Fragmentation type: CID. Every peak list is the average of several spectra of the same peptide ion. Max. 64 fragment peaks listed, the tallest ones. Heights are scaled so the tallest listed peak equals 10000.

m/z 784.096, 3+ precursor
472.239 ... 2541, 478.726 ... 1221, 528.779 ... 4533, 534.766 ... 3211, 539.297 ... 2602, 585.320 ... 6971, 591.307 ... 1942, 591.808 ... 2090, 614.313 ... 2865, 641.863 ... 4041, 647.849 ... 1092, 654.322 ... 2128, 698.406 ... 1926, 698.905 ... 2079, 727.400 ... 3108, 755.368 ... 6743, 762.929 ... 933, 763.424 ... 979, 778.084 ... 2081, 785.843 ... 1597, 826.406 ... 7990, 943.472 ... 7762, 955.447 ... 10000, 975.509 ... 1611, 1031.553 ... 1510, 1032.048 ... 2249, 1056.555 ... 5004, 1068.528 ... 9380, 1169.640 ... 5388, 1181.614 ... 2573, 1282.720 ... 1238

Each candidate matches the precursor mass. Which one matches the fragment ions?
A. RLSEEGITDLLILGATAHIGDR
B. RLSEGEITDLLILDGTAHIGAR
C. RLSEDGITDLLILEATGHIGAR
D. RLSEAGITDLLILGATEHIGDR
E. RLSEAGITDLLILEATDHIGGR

The answer is E. Matched fragment ions of the b and y series: 2 for A, 2 for B, 0 for C, 17 for D and 23 for E.

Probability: 99%
Labelled peaks:
b9++	472.239
b10++	528.779
y10++	534.766
y5	539.297
b11++	585.320
y11++	591.307
y11++ M+1	591.808
b6	614.313
b12++	641.863
y12++	647.849
y6	654.322
b13++	698.406
b13++ M+1	698.905
b7	727.400
y7	755.368
b14++	762.929
b14++ M+1	763.424
parent-H2O+++	778.084
y8	826.406
b9	943.472
y9	955.447
b19++	1031.553
b19++ M+1	1032.048
b10	1056.555
y10	1068.528
b11	1169.640
y11	1181.614
b12	1282.720